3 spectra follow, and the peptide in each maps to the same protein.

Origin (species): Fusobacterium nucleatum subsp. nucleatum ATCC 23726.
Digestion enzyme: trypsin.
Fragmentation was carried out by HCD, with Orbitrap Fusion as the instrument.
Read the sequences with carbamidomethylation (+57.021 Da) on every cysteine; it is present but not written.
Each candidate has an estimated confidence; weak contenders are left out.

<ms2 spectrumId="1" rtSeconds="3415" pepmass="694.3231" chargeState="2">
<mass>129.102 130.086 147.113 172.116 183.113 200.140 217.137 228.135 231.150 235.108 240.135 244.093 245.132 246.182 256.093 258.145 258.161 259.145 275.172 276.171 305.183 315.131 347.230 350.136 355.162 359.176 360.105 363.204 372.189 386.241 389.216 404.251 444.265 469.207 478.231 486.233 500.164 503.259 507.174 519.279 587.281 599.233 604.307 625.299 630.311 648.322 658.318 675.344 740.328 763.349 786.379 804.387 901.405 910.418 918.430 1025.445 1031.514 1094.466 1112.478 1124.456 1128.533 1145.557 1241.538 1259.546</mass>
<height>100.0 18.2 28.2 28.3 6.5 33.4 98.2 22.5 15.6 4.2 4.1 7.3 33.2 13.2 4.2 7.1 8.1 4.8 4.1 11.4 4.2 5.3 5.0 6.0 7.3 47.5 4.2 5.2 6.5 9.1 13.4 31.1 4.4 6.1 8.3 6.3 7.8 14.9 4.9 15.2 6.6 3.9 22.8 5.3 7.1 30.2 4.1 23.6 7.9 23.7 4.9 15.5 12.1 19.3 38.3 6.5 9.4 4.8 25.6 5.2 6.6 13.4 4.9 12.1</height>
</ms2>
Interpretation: KFSDFN(deam)EDGTVK
Reliability: 99%
Alternative assignments: none close
Peak labels:
147.113	y1
246.182	y2
347.230	y3
404.251	y4
519.279	y5
648.322	y6
763.349	y7
910.418	y8
1025.445	y9
1112.478	y10
1259.546	y11
276.171	b2
363.204	b3
478.231	b4
625.299	b5
740.328	b6
1241.538	b11
129.102	y1-H2O
130.086	y1-NH3
386.241	y4-H2O
630.311	y6-H2O
1094.466	y10-H2O
258.161	b2-H2O
259.145	b2-NH3
1124.456	b10-H2O
240.135	int(GTV-H2O)
258.145	int(GTV)
350.136	int(FSD)
360.105	int(N(deam)ED)
507.174	int(DFN(deam)E)

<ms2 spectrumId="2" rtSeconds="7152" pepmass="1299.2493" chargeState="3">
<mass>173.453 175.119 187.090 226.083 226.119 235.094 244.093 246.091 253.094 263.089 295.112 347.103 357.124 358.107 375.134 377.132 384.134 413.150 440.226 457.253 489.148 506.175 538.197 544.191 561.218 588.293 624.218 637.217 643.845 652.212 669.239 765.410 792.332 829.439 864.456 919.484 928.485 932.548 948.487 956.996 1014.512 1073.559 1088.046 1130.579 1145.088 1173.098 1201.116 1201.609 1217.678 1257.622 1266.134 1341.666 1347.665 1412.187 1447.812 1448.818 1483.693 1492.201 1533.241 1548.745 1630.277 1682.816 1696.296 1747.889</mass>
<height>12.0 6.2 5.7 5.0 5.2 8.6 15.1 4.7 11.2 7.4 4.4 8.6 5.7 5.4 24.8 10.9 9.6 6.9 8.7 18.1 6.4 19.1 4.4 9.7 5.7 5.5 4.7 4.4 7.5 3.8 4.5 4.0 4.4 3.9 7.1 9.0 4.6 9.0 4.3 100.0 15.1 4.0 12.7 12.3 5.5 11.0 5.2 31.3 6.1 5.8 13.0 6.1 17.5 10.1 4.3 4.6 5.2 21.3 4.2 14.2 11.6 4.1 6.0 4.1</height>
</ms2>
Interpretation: MMNEMYLCEYEGGLFN(deam)GGAAQLERPNAFLMPQGR
Reliability: 99%
Alternative assignments: none close
Peak labels:
175.119	y1
457.253	y4
588.293	y5
919.484	y8
1130.579	y10
643.845	y11++
864.456	y15++
928.485	y17++
956.996	y18++
1014.512	y19++
1088.046	y20++
1173.098	y22++
1201.609	y23++
1266.134	y24++
1347.665	y25++
1412.187	y26++
1492.201	y27++
1548.745	y28++
1630.277	y29++
263.089	b2
377.132	b3
506.175	b4
637.217	b5
440.226	y4-NH3
948.487	y18-NH3++
1257.622	y24-NH3++
1483.693	y27-NH3++
489.148	b4-NH3
235.094	a2
226.083	int(NE-H2O)
226.119	int(PQ)
244.093	int(NE)
246.091	int(MN)
295.112	int(MY)
357.124	int(MNE-H2O)
375.134	int(MNE)
538.197	int(NEMY)

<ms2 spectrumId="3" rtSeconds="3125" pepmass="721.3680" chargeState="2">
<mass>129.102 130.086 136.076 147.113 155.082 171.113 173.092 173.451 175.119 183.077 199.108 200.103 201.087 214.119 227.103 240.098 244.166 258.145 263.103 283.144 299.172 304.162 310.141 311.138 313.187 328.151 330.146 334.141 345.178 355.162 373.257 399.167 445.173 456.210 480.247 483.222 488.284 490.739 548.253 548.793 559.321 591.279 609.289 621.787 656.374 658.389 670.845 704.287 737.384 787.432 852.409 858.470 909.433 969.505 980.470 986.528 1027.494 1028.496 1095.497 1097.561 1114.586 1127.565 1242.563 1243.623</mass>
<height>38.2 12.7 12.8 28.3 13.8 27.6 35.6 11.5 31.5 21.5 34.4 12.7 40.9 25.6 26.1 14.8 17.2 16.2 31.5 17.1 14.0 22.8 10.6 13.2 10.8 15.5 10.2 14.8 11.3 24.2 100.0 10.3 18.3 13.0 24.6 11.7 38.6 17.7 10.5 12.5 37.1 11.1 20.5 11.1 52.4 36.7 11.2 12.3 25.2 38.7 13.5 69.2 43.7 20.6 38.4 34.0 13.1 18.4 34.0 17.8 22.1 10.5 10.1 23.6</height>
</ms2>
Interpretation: TPEQQAEVAN(deam)VVR
Reliability: 98%
Alternative assignments: none close
Peak labels:
175.119	y1
373.257	y3
488.284	y4
559.321	y5
658.389	y6
787.432	y7
858.470	y8
986.528	y9
1114.586	y10
1243.623	y11
670.845	y12++
199.108	b2
328.151	b3
456.210	b4
969.505	y9-NH3
1097.561	y10-NH3
548.793	y10-H2O++
310.141	b3-H2O
171.113	a2
355.162	int(PEQ)
483.222	int(PEQQ)

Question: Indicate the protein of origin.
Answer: Beta-eliminating lyase (tnaA, D5RF17).

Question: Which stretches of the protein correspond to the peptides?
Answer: MMNEMYLCEYEGGLFNGGAAQLERPNAFLMPQGR (116-149), KFSDFNEDGTVK (341-352), TPEQQAEVANVVR (475-487).

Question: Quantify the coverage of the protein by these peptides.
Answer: Residue count: 59 covered of 545 total (11%).